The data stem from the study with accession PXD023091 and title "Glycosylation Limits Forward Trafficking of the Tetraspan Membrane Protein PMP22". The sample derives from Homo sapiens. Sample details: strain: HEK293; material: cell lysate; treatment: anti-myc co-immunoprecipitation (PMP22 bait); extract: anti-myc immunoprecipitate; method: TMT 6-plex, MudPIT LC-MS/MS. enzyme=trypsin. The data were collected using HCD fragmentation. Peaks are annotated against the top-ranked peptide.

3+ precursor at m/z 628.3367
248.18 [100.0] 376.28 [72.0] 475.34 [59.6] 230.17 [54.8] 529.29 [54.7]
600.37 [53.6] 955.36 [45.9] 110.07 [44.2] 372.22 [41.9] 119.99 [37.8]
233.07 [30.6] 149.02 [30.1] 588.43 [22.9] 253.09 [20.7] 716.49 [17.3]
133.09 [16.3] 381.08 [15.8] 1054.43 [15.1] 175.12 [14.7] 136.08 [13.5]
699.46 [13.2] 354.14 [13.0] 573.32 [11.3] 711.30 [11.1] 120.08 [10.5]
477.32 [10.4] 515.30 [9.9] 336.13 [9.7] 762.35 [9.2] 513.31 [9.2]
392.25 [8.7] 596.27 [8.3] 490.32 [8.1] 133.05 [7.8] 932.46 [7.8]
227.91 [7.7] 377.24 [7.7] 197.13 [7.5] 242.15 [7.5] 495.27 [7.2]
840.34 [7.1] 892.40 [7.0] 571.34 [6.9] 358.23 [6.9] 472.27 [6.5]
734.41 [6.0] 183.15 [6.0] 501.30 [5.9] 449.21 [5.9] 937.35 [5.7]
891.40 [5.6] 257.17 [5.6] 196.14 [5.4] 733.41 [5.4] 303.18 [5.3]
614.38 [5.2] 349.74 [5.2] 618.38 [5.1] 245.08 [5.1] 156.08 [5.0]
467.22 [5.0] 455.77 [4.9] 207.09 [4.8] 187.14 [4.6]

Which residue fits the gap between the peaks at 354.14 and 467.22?
The interval measures 113.08 and matches leucine or isoleucine (L/I), residue mass 113.08.

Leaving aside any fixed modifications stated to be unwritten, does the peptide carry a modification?
Yes, namely a TMT 6/10/11-plex tag on K14.

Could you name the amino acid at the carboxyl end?
It is lysine (K).

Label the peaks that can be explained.
y1 376.28; y2 475.34; y3 588.43; y4 716.49; b2 253.09; b3 354.14; b4 467.22; b5 596.27; b6 711.30; b7 840.34; b8 955.36; b9 1054.43; y4-NH3 699.46; b3-H2O 336.13; b4-H2O 449.21; b8-H2O 937.35; immonium H 110.07; tag ion 230.17

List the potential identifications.
DHTLEDEDVIQIVK(+229.16), probability 99%

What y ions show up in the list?
y1, y2, y3 and y4.

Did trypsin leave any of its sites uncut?
None present.

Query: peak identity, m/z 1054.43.
m/z 1054.43 is labelled b9, which refers to the first 9 residues (DHTLEDEDV), charge 1+.

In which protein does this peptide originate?
Developmentally-regulated GTP-binding protein 1 (DRG1, Q9Y295), residues 353 to 366.